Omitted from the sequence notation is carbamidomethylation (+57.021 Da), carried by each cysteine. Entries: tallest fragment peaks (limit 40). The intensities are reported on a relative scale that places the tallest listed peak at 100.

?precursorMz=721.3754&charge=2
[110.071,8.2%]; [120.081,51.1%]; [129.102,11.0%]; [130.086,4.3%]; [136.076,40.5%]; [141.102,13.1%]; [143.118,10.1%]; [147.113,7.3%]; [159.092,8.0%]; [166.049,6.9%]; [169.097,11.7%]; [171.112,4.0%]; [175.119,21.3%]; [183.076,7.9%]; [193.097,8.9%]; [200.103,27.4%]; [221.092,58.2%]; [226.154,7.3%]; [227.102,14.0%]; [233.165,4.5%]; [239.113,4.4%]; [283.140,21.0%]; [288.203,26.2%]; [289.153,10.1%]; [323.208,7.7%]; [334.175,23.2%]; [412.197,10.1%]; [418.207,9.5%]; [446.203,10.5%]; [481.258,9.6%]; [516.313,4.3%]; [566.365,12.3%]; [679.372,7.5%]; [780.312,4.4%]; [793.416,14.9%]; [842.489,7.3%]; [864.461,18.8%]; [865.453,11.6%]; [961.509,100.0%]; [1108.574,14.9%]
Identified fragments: y8 961.509, b2 221.092, immonium F 120.081, immonium Y 136.076, y2 288.203, b3 334.175, y1 175.119, int(PAN) 283.140, y7 864.461, y6 793.416, y9 1108.574, int(PA-CO) 141.102, int(PA) 169.097, int(PANY) 446.203, int(GL-CO) 143.118, y8²⁺ 481.258, a2 193.097, y5 679.372, y4 516.313, int(GL) 171.112
Leading candidate: YGLFPANYVELR
Est. probability: 99%
Modified residues: none; Calculated mass: 1440.7402 Da; Intensity explained: 72%; Cleavages seen: 9 of 11; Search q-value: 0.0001; From protein: Src substrate cortactin (CTTN, Q14247); Residues: 538-549; Species: Homo sapiens; Measured neutral mass: 1440.736 Da

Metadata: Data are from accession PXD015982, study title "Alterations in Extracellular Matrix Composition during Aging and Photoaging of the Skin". In terms of species, the sample is from Homo sapiens. Sample details: material: skin, hip; extract: cellular fraction (NaCl/CHAPS). The peptides result from digestion with trypsin. Data acquired on LTQ Orbitrap Velos.